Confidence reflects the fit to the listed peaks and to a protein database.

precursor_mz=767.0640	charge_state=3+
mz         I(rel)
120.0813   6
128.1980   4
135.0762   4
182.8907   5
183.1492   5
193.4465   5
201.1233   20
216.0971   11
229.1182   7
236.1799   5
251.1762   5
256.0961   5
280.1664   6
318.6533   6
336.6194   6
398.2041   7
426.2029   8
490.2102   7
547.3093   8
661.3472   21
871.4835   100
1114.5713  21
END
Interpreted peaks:
- a2, 201.1233
- internal SQ, 216.0971
- b2, 229.1182
- b4-H2O, 426.2029
- y4, 547.3093
- y5, 661.3472
- y7, 871.4835
- y9, 1114.5713
Matches:
- DLSQISMPVTINEPLNMLQR - 90%
Matched intensity: 72%
Neutral mass: 2298.170 Da
Order taken from the database: D1-L2, S3-I11, N12-E13, P14-L15, M17-R20

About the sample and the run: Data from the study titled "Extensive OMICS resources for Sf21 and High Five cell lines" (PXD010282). Organisms in this study: Spodoptera frugiperda and Trichoplusia ni. Digested with trypsin. Note that fragments of known charge are reported as if singly charged.